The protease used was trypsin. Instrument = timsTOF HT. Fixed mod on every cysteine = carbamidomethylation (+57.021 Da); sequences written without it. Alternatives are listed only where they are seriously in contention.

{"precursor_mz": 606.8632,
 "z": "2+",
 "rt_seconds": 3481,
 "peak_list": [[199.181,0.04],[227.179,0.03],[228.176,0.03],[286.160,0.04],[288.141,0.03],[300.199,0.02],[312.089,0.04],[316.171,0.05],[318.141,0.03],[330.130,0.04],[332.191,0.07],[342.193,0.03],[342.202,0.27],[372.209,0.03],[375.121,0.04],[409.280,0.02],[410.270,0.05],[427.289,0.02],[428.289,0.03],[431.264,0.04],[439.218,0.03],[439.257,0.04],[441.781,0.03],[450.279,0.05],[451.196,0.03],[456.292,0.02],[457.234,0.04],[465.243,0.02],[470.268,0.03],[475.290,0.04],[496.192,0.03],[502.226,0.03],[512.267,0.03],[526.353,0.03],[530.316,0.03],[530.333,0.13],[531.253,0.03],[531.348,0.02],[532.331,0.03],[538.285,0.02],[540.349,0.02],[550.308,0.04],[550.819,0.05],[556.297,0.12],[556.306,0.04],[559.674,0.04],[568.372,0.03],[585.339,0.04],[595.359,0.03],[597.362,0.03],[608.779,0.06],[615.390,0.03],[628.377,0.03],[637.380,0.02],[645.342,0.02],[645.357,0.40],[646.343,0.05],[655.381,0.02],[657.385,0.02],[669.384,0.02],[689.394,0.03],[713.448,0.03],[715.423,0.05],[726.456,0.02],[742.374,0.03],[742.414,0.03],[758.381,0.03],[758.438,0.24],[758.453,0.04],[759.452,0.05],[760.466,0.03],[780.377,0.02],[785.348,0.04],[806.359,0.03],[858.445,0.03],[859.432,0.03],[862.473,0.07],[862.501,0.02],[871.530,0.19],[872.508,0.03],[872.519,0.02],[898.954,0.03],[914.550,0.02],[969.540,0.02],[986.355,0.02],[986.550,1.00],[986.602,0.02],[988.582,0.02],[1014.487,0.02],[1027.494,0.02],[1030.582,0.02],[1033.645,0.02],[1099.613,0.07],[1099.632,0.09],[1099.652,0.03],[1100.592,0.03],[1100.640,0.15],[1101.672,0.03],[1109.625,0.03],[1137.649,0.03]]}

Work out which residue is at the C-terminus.
It is lysine (K).

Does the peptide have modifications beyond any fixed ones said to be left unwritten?
No modification to report.

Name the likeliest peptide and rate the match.
1. ILDLLDVVGQK - confident

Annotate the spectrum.
332.191	y3+
431.264	y4+
530.333	y5+
645.357	y6+
758.438	y7+
871.530	y8+
986.550	y9+
1099.632	y10+
227.179	b2+
342.202	b3+
568.372	b5+
969.540	y9-NH3+
199.181	a2+

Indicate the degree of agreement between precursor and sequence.
m/z (calc) = 606.8635; error = -0.6 ppm.

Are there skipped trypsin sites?
No site was missed.